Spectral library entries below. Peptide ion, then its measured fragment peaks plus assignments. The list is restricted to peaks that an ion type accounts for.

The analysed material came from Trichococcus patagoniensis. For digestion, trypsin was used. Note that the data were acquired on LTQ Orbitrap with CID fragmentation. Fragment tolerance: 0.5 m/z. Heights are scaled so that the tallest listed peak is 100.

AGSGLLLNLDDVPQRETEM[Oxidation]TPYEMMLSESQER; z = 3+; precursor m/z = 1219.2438
1) 848.51|12 "y7"
2) 979.47|17 "y8"
3) 1069.74|23 "b11"
4) 1132.10|9 "y18^2"
5) 1176.97|9 "y30^3"
6) 1235.79|18 "y20-H2O^2"
7) 1244.65|100 "y20^2"
8) 1273.99|28 "b23^2"
9) 1294.41|36 "y21^2"
10) 1339.31|38 "b24^2"
11) 1351.98|37 "y22^2"
12) 1395.74|23 "b25-H2O^2"
13) 1409.13|19 "y23^2"
14) 1461.26|39 "b26^2"
15) 1465.99|39 "y24^2"
16) 1499.64|48 "y12"
17) 1500.72|9 "y12+i"
18) 1522.74|38 "y25^2"
19) 1570.34|31 "y26-H2O^2"
20) 1579.38|91 "y26^2"
21) 1676.98|9 "b30^2"
22) 1683.51|9 "y28-H2O^2"
Conf.: 0.98